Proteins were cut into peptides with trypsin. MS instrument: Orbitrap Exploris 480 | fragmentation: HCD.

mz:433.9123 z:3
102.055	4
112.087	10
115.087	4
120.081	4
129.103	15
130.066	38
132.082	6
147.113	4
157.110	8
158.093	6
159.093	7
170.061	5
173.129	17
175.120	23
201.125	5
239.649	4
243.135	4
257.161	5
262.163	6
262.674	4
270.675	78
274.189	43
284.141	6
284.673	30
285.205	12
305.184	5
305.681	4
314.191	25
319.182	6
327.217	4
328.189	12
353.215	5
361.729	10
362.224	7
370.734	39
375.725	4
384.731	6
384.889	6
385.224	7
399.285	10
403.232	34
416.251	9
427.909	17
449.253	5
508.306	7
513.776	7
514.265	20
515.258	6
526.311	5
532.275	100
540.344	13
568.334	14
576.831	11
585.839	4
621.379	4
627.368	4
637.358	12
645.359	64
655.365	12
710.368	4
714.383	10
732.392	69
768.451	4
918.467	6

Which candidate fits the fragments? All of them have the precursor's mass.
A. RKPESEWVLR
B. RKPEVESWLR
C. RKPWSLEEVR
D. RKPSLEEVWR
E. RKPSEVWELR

(C)
Ion types: b and y; matched: 3 for A, 3 for B, 16 for C, 3 for D and 3 for E.

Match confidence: 99%
Assigned peaks:
102.055 → imm E
112.087 → imm R-NH3
157.110 → y1-H2O
158.093 → y1-NH3
159.093 → imm W
173.129 → int. SL-CO
175.120 → y1
201.125 → int. SL
243.135 → int. LE
257.161 → y2-NH3
274.189 → y2
284.141 → int. PW
284.673 → b4 2+
285.205 → b2
319.182 → b5-H2O 2+
328.189 → b5 2+
375.725 → b6-H2O 2+
384.731 → b6 2+
385.224 → y3-H2O
403.232 → y3
427.909 → prec-H2O 3+
449.253 → b7 2+
513.776 → b8 2+
514.265 → y4-H2O
532.275 → y4
540.344 → a4
568.334 → b4
637.358 → b5-H2O
645.359 → y5
655.365 → b5
714.383 → y6-H2O
732.392 → y6
768.451 → b6
918.467 → y7